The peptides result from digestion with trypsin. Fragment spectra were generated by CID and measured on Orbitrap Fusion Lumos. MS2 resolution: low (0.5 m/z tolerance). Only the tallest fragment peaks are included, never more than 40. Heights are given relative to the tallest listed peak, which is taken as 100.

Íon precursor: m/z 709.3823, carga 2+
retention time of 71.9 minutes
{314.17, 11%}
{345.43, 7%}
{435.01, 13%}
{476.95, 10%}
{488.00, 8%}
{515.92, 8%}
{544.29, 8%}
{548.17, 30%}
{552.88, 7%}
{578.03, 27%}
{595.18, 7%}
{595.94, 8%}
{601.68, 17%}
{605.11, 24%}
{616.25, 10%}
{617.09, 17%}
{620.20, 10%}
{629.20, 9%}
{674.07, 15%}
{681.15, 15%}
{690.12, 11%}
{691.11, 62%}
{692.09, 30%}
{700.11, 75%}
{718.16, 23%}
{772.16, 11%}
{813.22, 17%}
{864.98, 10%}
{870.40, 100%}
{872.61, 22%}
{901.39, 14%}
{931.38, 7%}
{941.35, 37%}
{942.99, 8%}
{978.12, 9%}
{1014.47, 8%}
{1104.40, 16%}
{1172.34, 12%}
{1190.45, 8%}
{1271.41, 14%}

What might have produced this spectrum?
IAEYAGLPLDEVK 99%

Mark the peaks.
b3 at 314.17; b4 at 476.95; b5 at 548.17; y10++ at 552.88; b6 at 605.11; y11++ at 617.09; b7 at 718.16; y7 at 813.22; y8 at 870.40; y9 at 941.35; y10 at 1104.40; b11 at 1172.34; b12 at 1271.41

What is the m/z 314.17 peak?
You are looking at b3 at m/z 314.17, which corresponds to the first 3 residues (IAE), charge 1+.